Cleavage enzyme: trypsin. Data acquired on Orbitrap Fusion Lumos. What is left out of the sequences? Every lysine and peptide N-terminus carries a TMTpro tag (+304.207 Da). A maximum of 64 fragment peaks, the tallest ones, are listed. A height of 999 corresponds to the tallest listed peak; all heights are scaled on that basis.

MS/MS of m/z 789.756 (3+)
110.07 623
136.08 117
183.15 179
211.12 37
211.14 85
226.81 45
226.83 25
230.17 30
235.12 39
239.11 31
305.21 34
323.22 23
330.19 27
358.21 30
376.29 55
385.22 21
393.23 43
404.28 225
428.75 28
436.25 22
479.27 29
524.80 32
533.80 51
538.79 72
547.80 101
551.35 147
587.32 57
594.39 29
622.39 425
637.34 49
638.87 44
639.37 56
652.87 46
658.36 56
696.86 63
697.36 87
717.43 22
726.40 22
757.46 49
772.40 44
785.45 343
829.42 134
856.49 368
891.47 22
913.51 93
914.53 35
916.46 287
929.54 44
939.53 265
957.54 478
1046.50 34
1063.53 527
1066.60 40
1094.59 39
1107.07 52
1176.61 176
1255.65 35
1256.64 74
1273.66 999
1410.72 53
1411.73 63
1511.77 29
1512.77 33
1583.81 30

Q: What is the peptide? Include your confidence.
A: VFAYATHPIFSGNAANNLR
Conf.: near certain, 99%

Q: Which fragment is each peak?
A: 587.32 (y_5); 658.36 (y_6); 772.40 (y_7); 829.42 (y_8); 916.46 (y_9); 1063.53 (y_10); 1176.61 (y_11); 1273.66 (y_12); 637.34 (y_12^2); 1410.72 (y_13); 1511.77 (y_14); 404.28 (b_1); 551.35 (b_2); 622.39 (b_3); 785.45 (b_4); 856.49 (b_5); 957.54 (b_6); 1094.59 (b_7); 547.80 (b_7^2); 652.87 (b_9^2); 726.40 (b_10^2); 385.22 (y_3-NH3); 1046.50 (y_10-NH3); 1255.65 (y_12-H2O); 1256.64 (y_12-NH3); 696.86 (y_13-H2O^2); 939.53 (b_6-H2O); 538.79 (b_7-H2O^2); 376.29 (a_1); 594.39 (a_3); 757.46 (a_4); 929.54 (a_6); 1066.60 (a_7); 183.15 (int. PI-CO); 211.12 (int. TH-CO); 211.14 (int. PI); 235.12 (int. HP); 239.11 (int. TH); 358.21 (int. PIF); 110.07 (immonium H); 136.08 (immonium Y); 305.21 (cleaved tag); 697.36 (y_13-H2O^2 isotope); 1411.73 (y_13 isotope); 1512.77 (y_14 isotope)